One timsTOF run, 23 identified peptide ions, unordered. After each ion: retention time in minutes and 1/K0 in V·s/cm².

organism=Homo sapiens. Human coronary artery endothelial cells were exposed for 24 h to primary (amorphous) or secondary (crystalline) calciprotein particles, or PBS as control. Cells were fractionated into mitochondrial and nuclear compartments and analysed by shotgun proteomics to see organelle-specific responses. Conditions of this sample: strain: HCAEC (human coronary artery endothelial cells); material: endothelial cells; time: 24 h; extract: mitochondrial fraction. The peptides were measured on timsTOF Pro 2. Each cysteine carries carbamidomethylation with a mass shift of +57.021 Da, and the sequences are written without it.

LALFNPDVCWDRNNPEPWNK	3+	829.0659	42.5	0.928
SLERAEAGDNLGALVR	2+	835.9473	23.8	1.076
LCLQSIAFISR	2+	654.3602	41.2	0.938
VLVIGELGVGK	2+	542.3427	35.4	0.865
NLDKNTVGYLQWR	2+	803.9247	27.5	1.056
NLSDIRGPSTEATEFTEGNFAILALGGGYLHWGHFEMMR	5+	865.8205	51.4	1.024
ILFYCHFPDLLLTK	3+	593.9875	47.5	0.815
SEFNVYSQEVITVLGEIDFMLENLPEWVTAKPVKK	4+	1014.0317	54.6	1.129
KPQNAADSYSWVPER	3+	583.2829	18.9	0.803
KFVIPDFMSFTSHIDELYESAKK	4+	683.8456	49.5	0.927
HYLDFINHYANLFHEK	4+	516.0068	41.4	0.795
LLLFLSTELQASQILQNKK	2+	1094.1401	48.6	1.345
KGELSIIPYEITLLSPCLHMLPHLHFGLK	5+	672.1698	51.4	0.938
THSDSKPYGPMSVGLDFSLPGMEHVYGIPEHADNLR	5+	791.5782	43.9	1.042
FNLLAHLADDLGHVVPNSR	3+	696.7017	46.8	0.909
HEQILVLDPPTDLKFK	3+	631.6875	37.0	0.918
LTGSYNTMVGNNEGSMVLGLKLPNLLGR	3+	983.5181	49.8	1.159
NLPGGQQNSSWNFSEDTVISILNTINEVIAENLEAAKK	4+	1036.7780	54.6	1.150
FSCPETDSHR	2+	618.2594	8.1	0.904
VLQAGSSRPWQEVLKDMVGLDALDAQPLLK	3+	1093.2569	51.4	1.218
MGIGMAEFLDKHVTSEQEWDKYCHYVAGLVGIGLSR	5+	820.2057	50.2	0.997
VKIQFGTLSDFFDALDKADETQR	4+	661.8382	49.8	0.857
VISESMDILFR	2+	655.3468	41.5	0.938